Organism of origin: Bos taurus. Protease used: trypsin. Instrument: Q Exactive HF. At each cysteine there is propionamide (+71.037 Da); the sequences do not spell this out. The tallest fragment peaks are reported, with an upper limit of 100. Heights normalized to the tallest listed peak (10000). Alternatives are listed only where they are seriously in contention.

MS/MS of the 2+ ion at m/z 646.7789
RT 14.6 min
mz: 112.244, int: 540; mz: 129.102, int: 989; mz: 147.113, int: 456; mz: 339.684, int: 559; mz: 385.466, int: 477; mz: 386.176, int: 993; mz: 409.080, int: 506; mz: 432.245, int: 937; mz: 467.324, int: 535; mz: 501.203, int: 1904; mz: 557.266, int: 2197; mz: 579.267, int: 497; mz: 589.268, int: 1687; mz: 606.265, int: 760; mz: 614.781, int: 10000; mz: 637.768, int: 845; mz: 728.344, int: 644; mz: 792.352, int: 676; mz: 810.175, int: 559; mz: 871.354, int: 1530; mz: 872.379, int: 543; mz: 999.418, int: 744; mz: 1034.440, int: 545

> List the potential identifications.
DNRDPASDQM[Oxidation]K
Posterior probability: 0.99

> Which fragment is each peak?
y1-H2O 129.102, y1 147.113, b3 386.176, b4 501.203, y10-CH4SO++ 557.266, y10++ 589.268, y5-H2O 606.265, parent-CH4SO++ 614.781, parent-H2O++ 637.768, y7 792.352, b8 871.354, b9 999.418

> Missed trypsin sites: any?
The chain stayed uncut after R3, which makes 1.

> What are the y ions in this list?
y1, y7 and y10.

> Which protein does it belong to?
Catalase (CAT, P00432), residues 3 to 13.